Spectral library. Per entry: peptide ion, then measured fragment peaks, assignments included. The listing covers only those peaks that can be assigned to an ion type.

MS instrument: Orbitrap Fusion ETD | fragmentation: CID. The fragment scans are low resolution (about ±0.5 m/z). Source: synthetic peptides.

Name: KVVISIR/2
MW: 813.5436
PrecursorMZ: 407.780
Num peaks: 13
228.21 24 b2
294.23 10 y5 2+
309.31 2 b3-H2O
310.20 2 b3-NH3
327.25 10 b3
375.29 8 y3
376.28 2 y3 isotope
398.64 9 parent-H2O 2+
440.40 2 b4
488.39 31 y4
489.39 8 y4 isotope
587.45 100 y5
588.42 33 y5 isotope
Conf.: 95%

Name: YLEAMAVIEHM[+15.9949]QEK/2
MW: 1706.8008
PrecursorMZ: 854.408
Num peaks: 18
477.26 12 b4
551.29 17 y4
651.83 28 y11 2+
679.36 22 b6
688.33 39 y5
778.45 26 b7
779.52 15 b7 isotope
799.42 14 y6-H2O
817.31 68 y6
845.21 100 parent-H2O 2+
930.42 84 y7
931.45 22 y7 isotope
1029.49 54 y8
1030.48 16 y8 isotope
1100.51 60 y9
1101.55 21 y9 isotope
1157.65 21 b10
1231.58 26 y10
Conf.: 99%

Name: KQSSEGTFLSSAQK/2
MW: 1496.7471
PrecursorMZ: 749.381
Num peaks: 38
239.12 11 b2-H2O
257.19 11 b2
433.34 22 y4 or b8 2+
520.31 47 y5
521.24 9 y5 isotope
542.31 8 b5-H2O
560.33 19 b5
617.27 8 b6
633.32 28 y6
634.31 10 y6 isotope
676.49 80 b13 2+ or y13-H2O 2+
685.52 47 y13 2+
740.19 100 parent-H2O 2+
780.37 26 y7
781.38 8 y7 isotope
865.46 15 b8
881.52 15 y8
938.46 57 y9
939.54 26 y9 isotope
960.50 9 b9-H2O
978.46 41 b9
979.47 17 b9 isotope
1065.49 16 b10
1066.55 7 b10 isotope
1067.55 23 y10
1068.51 8 y10 isotope
1152.48 8 b11
1154.57 31 y11
1155.64 12 y11 isotope
1205.52 10 b12-H2O
1223.58 32 b12
1241.58 93 y12
1242.58 43 y12 isotope
1351.58 22 b13
1352.63 42 y13-NH3
1353.63 17 y13-NH3 isotope
1369.60 41 y13
1370.61 20 y13 isotope
Conf.: 99%

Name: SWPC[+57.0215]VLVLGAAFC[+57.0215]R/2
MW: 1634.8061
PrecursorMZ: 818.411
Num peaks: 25
482.25 8 y3
553.27 8 y4
554.31 3 y4 isotope
612.24 3 b5-H2O
624.36 8 y5
630.43 4 b5
681.72 100 y12 2+
725.38 6 b6-H2O
743.33 4 b6
794.44 14 y7
809.17 28 parent-H2O 2+
824.41 7 b7-H2O
842.43 5 b7
893.46 7 y8
894.53 3 y8 isotope
937.51 7 b8-H2O
955.49 9 b8
956.49 3 b8 isotope
1006.53 7 y9
1007.59 3 y9 isotope
1012.52 3 b9
1083.53 4 b10
1154.57 3 b11
1362.69 7 y12
1363.70 4 y12 isotope
Conf.: 99%

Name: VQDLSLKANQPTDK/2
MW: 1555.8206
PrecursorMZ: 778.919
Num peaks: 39
244.11 10 y2-H2O
343.17 40 b3
428.31 10 a4 or b8 2+
456.24 13 b4
460.30 100 y4
461.22 21 y4 isotope
525.30 24 b5-H2O
543.31 12 b5
551.48 10 y10 2+
570.34 11 y5-H2O
571.32 21 y5-NH3
608.04 78 y11 2+
638.42 12 b6-H2O
656.43 27 b6
665.61 86 y12 2+
702.37 45 y6
703.38 12 y6 isotope
729.60 24 y13 2+
769.79 63 parent-H2O 2+
773.41 29 y7
837.44 13 b8-H2O
855.48 26 b8
901.47 86 y8
902.48 31 y8 isotope
969.49 24 b9
970.48 11 b9 isotope
1014.55 50 y9
1015.54 21 y9 isotope
1080.54 23 b10-NH3
1097.56 90 b10
1098.57 37 b10 isotope
1101.58 97 y10
1102.60 38 y10 isotope
1214.68 24 y11
1215.59 11 y11 isotope
1329.65 53 y12
1330.67 24 y12 isotope
1410.64 30 b13
1411.64 16 b13 isotope
Conf.: 99%